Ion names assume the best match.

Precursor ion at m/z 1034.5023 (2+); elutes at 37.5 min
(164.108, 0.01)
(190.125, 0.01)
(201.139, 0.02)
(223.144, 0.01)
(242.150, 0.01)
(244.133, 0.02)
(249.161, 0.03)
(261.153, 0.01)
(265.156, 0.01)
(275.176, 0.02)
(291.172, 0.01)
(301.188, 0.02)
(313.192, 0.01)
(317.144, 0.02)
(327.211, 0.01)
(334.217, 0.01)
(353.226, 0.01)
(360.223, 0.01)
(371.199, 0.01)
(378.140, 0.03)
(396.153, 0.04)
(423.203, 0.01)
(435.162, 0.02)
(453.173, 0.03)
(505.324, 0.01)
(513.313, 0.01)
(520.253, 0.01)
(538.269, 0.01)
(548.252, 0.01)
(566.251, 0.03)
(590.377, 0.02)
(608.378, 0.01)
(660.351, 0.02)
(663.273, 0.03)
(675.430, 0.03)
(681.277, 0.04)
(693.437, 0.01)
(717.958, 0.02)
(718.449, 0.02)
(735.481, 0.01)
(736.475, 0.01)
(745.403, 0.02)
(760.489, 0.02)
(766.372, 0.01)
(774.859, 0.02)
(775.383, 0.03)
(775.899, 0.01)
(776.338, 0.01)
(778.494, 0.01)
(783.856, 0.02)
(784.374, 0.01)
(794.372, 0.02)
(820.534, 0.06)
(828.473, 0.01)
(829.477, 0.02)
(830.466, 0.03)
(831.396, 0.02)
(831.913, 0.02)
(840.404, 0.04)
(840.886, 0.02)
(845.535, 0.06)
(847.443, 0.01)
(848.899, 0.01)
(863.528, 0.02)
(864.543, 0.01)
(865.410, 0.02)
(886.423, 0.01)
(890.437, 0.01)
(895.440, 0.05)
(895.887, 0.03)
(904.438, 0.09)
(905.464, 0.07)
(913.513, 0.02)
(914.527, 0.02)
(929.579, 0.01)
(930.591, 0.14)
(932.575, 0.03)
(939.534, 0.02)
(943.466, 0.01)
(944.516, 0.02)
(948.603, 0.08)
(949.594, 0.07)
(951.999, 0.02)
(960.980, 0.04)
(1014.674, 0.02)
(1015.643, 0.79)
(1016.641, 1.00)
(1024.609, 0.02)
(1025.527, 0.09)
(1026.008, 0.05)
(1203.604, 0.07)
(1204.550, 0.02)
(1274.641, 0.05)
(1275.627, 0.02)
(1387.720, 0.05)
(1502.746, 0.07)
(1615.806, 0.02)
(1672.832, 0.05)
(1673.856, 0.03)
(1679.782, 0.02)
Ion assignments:
ion	m/z
y6	660.351
y9 +RGA	944.516
y12 +GSD	1203.604
y13 +A	1274.641
y14 +L	1387.720
y15 +D	1502.746
y16 +I	1615.806
y17 +G	1672.832
y18²⁺ +H	905.464
b3 +EEH	396.153
b4 +G	453.173
b5 +I	566.251
b6 +D	681.277
b7 +L	794.372
b8 +A	865.410
b16²⁺	783.856
b17 +L	1679.782
b17²⁺	840.404
b18²⁺ +Q	904.438
b19²⁺ +L	960.980
y3-H2O	371.199
b3-H2O	378.140
b4-H2O	435.162
b5-H2O	548.252
b6-H2O	663.273
b16-H2O²⁺	774.859
b17-H2O²⁺	831.396
b18-H2O²⁺	895.440
a7	766.372
int LAG	242.150
Plausible peptides:
* EEHGIDLAGSDRGASALQLE [0.99]
Elemental formula: C85H138N26O34; Mass error: +1.5 ppm; Protein: Tubulin beta-1 chain (TUBB1, Q9H4B7); Position in protein: 26-45; Taxon: Homo sapiens; Precursor neutral mass: 2066.990 Da; Order not fixed by the main ion series: G9-D11, R12-A14, S15-A16

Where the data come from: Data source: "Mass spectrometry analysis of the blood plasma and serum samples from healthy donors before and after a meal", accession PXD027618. Organism: Homo sapiens. Healthy donors gave serum before a meal and 3, 5, 7 and 9 h after a meal to follow how microbiota-derived (non-human) peptides in the bloodstream change over time after food intake. Serum peptidomes were searched against a combined human and human-microbiota protein database. Sample preparation did not include digestion with a protease. Which instrument? Q Exactive HF.